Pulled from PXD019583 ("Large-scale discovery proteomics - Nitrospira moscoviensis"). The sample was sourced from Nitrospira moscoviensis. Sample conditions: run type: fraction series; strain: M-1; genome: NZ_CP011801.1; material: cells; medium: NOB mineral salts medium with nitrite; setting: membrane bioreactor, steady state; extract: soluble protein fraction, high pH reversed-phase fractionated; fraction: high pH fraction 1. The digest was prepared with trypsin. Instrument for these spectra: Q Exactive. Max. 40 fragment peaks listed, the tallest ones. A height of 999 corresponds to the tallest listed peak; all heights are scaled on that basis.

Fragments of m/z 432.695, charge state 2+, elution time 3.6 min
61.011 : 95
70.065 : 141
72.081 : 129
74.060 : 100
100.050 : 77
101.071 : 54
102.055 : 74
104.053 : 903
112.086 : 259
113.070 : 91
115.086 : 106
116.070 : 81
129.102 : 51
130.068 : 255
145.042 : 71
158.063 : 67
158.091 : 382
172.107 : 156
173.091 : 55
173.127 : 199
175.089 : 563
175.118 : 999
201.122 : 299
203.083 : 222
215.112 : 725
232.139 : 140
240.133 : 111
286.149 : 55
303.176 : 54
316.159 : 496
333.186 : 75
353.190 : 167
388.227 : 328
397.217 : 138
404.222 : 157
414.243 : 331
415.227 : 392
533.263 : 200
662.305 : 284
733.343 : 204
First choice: MAEETQR
Estimated probability: 0.99
Alternatives: -
Modified residues: none
Backbone bonds with an ion: 6 of 6
Taxon: Nitrospira moscoviensis
Precursor neutral mass: 863.375 Da
Residues the ladder does not order: none
Ions assigned: Imm-T = 74.06, Imm-Q = 101.07, Imm-E = 102.06, Imm-M = 104.05, Imm-R-NH3 = 112.09, y1-NH3 = 158.09, a2 = 175.09, y1 = 175.12, b2 = 203.08, y2-NH3 = 286.15, y2 = 303.18, y3 = 404.22, y4 = 533.26, y5 = 662.31, y6 = 733.34